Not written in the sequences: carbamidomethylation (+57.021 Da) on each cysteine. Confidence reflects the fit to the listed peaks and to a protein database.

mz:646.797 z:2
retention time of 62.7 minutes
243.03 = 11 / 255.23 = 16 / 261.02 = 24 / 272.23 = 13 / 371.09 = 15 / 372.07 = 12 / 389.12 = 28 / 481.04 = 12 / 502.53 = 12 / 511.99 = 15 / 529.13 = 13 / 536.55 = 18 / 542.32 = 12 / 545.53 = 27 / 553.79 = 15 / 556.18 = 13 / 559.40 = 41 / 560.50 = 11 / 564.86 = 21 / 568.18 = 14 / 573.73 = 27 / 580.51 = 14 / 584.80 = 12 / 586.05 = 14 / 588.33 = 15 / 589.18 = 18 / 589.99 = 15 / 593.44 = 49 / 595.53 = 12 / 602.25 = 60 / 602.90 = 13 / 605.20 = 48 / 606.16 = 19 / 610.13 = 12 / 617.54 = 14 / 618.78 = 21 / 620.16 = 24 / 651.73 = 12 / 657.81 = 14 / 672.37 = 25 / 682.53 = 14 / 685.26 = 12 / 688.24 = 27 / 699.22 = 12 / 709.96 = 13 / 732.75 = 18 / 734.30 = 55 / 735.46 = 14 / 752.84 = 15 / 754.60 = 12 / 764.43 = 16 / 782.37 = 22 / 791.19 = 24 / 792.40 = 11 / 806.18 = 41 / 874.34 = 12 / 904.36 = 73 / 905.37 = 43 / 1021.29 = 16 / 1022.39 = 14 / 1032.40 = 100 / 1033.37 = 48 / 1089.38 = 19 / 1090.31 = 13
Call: DRFGEEGLQGGGA
Confidence: very high
Mods: none
Formula: C53H81N17O21
Theoretical neutral mass: 1291.5793 Da
Intensity explained: 51%
Backbone bonds with an ion: 10 of 12
Protein: Mitochondrial protein import protein mas5 (mas5, O74752)
Stretches of unproven order: G4-E5
Identified fragments: {"y4": 261.02, "y5": 389.12, "y7": 559.40, "y8": 688.24, "y10": 874.34, "y11": 1021.29, "y12 2+": 589.18, "b5": 605.20, "b6": 734.30, "b7": 791.19, "b8": 904.36, "b9": 1032.40, "b10": 1089.38, "b12 2+": 602.25, "y4-H2O": 243.03, "y5-H2O": 371.09, "y7 13C": 560.50, "b5 13C": 606.16, "b6 13C": 735.46, "b8 13C": 905.37, "b9 13C": 1033.37, "b10 13C": 1090.31}

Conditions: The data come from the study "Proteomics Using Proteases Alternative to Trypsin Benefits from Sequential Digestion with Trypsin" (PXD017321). Biological source: Schizosaccharomyces pombe OY26. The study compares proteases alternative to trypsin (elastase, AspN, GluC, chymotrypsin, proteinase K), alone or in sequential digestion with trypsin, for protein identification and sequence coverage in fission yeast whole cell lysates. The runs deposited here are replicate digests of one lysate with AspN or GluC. Sample details: strain: oy26; material: whole cell lysate; extract: in-gel digest with AspN. The peptides come from proteins digested with Asp-N. Instrument = LTQ Orbitrap Elite; fragmentation = CID. Expect fragment mass errors of up to 0.5 m/z.